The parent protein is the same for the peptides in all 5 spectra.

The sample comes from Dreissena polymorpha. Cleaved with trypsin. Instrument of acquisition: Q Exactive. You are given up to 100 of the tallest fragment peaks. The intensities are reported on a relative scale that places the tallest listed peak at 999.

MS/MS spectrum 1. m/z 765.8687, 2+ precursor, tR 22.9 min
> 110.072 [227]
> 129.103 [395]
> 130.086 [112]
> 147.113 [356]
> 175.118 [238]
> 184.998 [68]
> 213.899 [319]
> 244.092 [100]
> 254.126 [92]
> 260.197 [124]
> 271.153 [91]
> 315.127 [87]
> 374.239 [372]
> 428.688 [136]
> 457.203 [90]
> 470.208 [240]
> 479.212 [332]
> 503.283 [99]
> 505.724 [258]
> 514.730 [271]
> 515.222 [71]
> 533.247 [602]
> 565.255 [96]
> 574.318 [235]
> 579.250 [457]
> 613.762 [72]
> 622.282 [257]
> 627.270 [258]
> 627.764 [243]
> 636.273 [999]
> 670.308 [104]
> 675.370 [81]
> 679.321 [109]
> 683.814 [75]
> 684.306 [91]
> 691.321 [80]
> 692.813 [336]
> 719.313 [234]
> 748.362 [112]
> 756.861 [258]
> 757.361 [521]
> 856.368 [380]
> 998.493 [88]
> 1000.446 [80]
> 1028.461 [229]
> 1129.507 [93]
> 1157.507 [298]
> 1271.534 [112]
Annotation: y1 (147.113); y2 (260.197); y3 (374.239); y4 (503.283); y5 (574.318); y6 (675.370); y9 (998.493); b2 (271.153); b4 (533.247); b6 (719.313); b7 (856.368); b7++ (428.688); b8++ (479.212); b9 (1028.461); b9++ (514.730); b10 (1157.507); b10++ (579.250); b11 (1271.534); b11++ (636.273); b12++ (692.813); y1-H2O (129.103); y1-NH3 (130.086); y11-NH3++ (622.282); b2-NH3 (254.126); b8-H2O++ (470.208); b9-H2O++ (505.724); b11-H2O++ (627.270); b11-NH3++ (627.764); b12-H2O++ (683.814); b12-NH3++ (684.306); a10 (1129.507); precursor-H2O++ (756.861); precursor-NH3++ (757.361); int EN (244.092); int AEN (315.127); immonium H (110.072)
First choice: NRFDGEHTAENLK (99%)

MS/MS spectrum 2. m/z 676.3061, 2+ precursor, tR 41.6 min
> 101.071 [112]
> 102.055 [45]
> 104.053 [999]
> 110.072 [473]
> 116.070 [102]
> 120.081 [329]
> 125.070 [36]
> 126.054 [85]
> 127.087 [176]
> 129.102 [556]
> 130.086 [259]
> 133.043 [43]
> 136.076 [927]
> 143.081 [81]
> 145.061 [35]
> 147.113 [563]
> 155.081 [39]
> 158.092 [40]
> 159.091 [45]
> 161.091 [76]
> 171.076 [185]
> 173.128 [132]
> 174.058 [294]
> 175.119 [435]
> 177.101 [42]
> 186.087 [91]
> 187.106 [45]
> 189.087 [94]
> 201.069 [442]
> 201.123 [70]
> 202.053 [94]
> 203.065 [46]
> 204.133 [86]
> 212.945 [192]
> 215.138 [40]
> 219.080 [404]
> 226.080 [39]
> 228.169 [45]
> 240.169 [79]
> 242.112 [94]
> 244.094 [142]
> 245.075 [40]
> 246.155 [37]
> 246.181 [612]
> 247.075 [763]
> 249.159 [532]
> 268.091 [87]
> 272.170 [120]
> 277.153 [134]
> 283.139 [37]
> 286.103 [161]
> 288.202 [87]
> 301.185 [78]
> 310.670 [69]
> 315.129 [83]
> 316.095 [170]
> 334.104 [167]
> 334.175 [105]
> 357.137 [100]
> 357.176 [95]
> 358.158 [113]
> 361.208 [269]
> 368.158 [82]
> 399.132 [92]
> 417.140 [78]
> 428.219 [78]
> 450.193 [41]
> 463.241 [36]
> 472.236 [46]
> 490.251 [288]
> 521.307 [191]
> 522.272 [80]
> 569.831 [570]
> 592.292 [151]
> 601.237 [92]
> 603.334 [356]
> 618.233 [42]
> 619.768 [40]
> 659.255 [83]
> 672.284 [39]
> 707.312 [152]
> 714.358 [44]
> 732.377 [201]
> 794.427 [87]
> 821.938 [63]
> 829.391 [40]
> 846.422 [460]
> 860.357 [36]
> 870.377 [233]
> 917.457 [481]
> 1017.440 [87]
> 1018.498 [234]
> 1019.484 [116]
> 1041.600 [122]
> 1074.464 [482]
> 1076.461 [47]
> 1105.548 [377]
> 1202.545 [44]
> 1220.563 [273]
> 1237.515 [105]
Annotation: y1 (147.113); y2 (246.181); y3 (361.208); y4 (490.251); y5 (603.334); y6 (732.377); y7 (846.422); y8 (917.457); y9 (1018.498); y11 (1220.563); b2 (247.075); b3 (334.104); y1-H2O (129.102); y1-NH3 (130.086); y2-H2O (228.169); y4-H2O (472.236); y7-NH3 (829.391); y11-H2O (1202.545); b3-H2O (316.095); b4-H2O (417.140); a2 (219.080); int ANE (315.129); int NEL (357.176); int LED (358.158); immonium E (102.055); immonium M (104.053)
First choice: MDSTANELEDVK (99%)

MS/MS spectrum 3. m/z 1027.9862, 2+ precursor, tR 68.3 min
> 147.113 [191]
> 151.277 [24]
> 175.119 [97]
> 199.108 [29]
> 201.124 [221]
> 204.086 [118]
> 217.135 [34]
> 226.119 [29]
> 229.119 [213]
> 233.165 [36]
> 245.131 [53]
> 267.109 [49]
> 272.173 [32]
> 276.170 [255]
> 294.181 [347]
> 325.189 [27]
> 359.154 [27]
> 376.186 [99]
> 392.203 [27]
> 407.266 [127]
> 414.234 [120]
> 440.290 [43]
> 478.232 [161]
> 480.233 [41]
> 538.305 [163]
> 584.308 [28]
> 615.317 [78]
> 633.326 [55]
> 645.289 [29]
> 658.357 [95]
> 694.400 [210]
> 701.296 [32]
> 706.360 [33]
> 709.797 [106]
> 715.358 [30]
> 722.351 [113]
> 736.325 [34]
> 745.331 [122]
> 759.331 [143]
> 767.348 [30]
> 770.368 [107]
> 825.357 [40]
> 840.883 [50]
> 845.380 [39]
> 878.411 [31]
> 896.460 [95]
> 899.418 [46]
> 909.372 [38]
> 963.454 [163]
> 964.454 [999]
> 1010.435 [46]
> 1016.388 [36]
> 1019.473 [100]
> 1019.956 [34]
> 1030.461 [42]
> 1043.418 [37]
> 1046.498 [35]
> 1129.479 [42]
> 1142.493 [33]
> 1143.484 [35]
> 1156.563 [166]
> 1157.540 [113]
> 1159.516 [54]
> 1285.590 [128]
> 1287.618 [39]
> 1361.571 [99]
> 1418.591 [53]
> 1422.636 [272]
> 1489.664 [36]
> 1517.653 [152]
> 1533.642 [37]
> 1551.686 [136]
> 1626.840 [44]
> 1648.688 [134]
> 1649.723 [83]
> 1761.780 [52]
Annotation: y1 (147.113); y2 (294.181); y3 (407.266); y4 (538.305); y6 (694.400); y8 (896.460); y11 (1285.590); y12 (1422.636); y13 (1551.686); b2 (229.119); b3 (376.186); b5 (633.326); b7 (899.418); b8 (1030.461); b9 (1159.516); b11 (1361.571); b12 (1418.591); b12++ (709.797); b13 (1517.653); b13++ (759.331); b14 (1648.688); b15 (1761.780); y2-H2O (276.170); y13-H2O++ (767.348); b5-H2O (615.317); b9-NH3 (1142.493); b12-NH3++ (701.296); a2 (201.124); a13 (1489.664); precursor-NH3++ (1019.473); int ML-CO (217.135); int ML (245.131); int EH (267.109); int SDGV (359.154); int MLF (392.203)
First choice: DLFKEHEMESDGVMLFK (99%)

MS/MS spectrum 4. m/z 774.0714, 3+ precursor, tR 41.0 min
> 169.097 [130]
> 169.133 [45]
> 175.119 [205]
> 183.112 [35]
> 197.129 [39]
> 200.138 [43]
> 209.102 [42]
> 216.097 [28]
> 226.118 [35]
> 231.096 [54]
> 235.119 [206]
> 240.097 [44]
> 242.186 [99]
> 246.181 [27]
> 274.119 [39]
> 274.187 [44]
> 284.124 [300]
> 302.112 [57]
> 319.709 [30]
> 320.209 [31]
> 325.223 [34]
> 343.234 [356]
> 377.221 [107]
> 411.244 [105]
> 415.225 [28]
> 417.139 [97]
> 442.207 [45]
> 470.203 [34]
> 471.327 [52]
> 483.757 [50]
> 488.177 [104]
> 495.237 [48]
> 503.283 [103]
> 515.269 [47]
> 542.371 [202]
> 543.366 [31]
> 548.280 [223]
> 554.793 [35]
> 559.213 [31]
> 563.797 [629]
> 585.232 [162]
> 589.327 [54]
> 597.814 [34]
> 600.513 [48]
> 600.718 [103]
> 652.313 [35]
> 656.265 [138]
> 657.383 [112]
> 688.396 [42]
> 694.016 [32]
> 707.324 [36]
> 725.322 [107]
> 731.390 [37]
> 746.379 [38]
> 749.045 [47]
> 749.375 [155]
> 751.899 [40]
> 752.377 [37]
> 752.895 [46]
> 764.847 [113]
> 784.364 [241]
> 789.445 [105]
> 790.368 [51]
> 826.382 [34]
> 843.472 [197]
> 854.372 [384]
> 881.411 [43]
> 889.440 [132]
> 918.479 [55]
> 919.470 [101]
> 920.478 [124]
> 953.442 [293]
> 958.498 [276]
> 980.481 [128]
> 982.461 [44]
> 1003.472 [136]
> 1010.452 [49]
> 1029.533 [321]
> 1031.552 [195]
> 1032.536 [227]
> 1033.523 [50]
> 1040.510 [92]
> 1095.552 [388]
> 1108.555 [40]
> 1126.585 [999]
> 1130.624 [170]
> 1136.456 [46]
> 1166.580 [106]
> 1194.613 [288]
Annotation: y2 (246.181); y3 (343.234); y4 (471.327); y5 (542.371); y6 (657.383); y7 (843.472); y8 (958.498); y9 (1029.533); y9++ (515.269); y10 (1126.585); y10++ (563.797); b2 (242.186); b8++ (483.757); b9 (1095.552); b9++ (548.280); b10 (1194.613); b10++ (597.814); y3-H2O (325.223); y10-H2O++ (554.793); b9-CH4SO (1031.552); b10-CH4SO (1130.624); b15-NH3++ (881.411); b17-H2O++ (980.481); int PA (169.097); int VP-CO (169.133); int VP (197.129); int AK (200.138); int TE (231.096); int PH (235.119); int DW-CO (274.119); int PAD (284.124); int DW (302.112); int DWD (417.139); int PADW (470.203); int ADWD (488.177); int PHLM(ox) (495.237); int PADWD (585.232); int PADWDA (656.265)
First choice: IKPHLM(ox)TEEVPADWDAKPVK (99%)

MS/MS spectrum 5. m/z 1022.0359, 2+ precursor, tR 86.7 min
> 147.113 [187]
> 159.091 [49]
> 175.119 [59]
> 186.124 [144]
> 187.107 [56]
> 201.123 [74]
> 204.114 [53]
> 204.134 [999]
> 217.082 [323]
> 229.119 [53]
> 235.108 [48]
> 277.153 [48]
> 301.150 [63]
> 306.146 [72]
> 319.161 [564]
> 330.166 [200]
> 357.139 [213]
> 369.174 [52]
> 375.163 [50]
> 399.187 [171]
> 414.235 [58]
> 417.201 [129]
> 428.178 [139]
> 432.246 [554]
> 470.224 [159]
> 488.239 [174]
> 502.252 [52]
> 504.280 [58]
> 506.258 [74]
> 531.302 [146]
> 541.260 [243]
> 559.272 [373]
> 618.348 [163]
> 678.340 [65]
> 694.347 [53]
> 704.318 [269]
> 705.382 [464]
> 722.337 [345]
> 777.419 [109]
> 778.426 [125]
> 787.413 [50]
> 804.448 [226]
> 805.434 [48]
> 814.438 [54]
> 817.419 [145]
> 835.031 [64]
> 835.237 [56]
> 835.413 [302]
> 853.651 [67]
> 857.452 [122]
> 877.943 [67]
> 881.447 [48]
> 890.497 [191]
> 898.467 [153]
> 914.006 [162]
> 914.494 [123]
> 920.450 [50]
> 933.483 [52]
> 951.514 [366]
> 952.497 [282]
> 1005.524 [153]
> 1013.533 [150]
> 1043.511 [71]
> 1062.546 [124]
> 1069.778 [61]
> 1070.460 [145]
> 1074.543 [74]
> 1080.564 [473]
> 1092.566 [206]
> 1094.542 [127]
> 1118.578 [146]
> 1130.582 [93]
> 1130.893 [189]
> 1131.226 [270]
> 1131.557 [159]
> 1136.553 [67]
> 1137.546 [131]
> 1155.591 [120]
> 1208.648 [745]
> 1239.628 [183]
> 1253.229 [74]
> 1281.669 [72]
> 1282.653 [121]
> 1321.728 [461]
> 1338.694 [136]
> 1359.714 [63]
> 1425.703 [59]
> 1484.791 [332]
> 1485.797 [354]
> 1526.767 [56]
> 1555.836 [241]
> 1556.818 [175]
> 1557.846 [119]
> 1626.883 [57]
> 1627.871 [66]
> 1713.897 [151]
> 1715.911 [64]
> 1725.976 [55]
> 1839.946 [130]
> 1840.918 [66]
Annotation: y1 (147.113); y2 (204.134); y3 (319.161); y4 (432.246); y6 (618.348); y7 (705.382); y8 (804.448); y9 (951.514); y10 (1080.564); y11 (1208.648); y12 (1321.728); y13 (1484.791); y14 (1555.836); y14++ (778.426); y15 (1626.883); y16 (1713.897); y16++ (857.452); y17++ (914.006); b2 (217.082); b3 (330.166); b4 (417.201); b5 (488.239); b6 (559.272); b7 (722.337); b8 (835.413); b10 (1092.566); b11 (1239.628); b12 (1338.694); b13 (1425.703); b17 (1839.946); y2-H2O (186.124); y2-NH3 (187.107); y3-H2O (301.150); y4-H2O (414.235); y8-NH3 (787.413); y10-H2O (1062.546); y15-NH3++ (805.434); b4-H2O (399.187); b5-H2O (470.224); b6-H2O (541.260); b7-H2O (704.318); b8-H2O (817.419); b10-H2O (1074.543); precursor-NH3++ (1013.533); int LS (201.123); int DL (229.119); int AY (235.108); int YI (277.153); int AAY (306.146); int KEFV (504.280); y13 iso1 (1485.797)
First choice: TDLSAAYIKEFVSSVLDGK (99%)

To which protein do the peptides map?
Protein disulfide-isomerase (DPMN_032325, A0A9D4M3R1).

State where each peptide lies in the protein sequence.
DLFKEHEMESDGVMLFK (188-204), NRFDGEHTAENLK (211-223), TDLSAAYIKEFVSSVLDGK (328-346), IKPHLMTEEVPADWDAKPVK (347-366), MDSTANELEDVK (421-432).

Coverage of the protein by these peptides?
The coverage comes to 81 of 505 residues, or 16%.